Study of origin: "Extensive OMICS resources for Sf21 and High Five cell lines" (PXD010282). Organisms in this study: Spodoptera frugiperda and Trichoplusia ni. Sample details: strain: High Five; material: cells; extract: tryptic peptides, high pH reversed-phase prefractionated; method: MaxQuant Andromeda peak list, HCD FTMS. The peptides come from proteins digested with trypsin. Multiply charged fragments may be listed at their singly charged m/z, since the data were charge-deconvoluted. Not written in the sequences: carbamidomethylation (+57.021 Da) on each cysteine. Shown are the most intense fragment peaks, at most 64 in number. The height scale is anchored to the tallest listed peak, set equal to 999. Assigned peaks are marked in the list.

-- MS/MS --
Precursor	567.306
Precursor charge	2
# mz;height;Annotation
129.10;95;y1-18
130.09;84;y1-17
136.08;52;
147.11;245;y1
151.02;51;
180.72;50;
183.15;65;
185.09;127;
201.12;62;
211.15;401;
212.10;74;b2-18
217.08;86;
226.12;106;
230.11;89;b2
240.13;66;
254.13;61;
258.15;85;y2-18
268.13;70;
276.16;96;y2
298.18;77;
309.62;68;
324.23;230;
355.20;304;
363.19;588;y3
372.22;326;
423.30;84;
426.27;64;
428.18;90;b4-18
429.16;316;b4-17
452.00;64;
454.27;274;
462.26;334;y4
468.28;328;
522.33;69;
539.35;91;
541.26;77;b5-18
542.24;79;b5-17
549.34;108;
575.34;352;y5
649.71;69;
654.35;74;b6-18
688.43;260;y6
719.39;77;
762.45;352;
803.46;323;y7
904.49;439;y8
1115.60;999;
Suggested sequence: QTTDLLVSEK
Assignment confidence: 99%
Molecular formula: C48H84N12O19
Matched intensity: 44%
Bond coverage: 8 of 9
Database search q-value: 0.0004
Measured neutral mass: 1132.597 Da
Order not shown by the fragments: Q1-T2